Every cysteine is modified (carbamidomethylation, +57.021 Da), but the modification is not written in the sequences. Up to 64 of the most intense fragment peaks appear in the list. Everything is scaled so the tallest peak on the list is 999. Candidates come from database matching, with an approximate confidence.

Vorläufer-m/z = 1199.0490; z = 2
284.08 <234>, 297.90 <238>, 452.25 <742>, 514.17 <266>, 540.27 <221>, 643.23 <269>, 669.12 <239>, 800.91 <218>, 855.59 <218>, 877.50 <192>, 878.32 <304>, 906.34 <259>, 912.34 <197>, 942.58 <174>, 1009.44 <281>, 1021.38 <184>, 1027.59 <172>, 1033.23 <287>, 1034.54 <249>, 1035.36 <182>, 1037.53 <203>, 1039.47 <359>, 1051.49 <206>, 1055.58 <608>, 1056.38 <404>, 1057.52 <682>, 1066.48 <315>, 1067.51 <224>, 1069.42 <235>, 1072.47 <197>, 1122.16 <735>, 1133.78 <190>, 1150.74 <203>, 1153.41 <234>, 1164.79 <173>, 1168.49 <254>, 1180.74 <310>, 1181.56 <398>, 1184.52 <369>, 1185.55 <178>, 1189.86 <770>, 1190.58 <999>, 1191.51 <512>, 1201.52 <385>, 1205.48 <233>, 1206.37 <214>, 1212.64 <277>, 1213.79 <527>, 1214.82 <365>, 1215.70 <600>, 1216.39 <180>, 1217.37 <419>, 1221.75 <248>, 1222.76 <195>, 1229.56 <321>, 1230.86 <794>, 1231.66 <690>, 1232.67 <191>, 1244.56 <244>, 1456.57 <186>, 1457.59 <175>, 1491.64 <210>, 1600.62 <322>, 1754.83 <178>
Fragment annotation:
  1189.86 parent-H2O 2+
  1122.16 y20 2+ or b21 2+
  1057.52 y19 2+
  1600.62 b14
  1229.56 b11
  878.32 y16 2+ or a8
  1212.64 b11-NH3
  643.23 b6
  514.17 b5
  906.34 b8
  1168.49 y11
  669.12 y7
  284.08 b3
  540.27 y6
  800.91 b14 2+
  1491.64 y14
  1150.74 y21 2+
  1072.47 a10
  912.34 y9
  1754.83 y16
  942.58 y17 2+
Putative peptide: PGETEEPR(+10)PPEQQDQEGGEAAK(+8)
Reliability: 99%
Modifications: a heavy SILAC label on R8 and a heavy SILAC label on K22
Molecular formula: C85[13C]12H151N23[15N]6O41
Precursor error: -0.5 ppm
Intensity explained: 31%
Organism: Homo sapiens
Residues whose order the peaks leave open: G2-E3, T4-E5, P7-R8, P9-E11, G17-K22

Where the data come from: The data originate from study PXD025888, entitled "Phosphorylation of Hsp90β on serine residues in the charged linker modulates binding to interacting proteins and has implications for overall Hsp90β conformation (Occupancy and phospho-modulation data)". organism=Homo sapiens. Instrument used: Orbitrap Fusion. MS2 resolution: low (0.5 m/z tolerance).